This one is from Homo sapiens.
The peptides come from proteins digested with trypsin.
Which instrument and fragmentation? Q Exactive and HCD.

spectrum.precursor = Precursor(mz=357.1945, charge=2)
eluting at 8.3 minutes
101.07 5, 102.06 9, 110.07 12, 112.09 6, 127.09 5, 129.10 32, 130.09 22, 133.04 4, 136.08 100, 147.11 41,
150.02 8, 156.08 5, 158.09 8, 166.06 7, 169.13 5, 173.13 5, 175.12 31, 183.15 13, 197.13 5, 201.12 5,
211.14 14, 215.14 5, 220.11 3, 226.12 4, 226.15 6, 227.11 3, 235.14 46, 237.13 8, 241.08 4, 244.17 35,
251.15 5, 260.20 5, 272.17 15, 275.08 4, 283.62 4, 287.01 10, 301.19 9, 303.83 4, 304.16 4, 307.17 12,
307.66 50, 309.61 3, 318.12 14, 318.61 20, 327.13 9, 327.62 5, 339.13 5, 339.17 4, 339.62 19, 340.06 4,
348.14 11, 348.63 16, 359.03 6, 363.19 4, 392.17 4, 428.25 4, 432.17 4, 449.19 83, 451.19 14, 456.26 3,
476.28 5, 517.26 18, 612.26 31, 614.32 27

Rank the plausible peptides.
VPSEGPK (confidence 0.98)

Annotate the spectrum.
y6 2+ (307.66), y1 (147.11), y2 (244.17), y1-H2O (129.10), y1-NH3 (130.09), y5 (517.26), y3 (301.19), imm E (102.06), y2-H2O (226.15), b2 (197.13), a2 (169.13)

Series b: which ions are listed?
b2.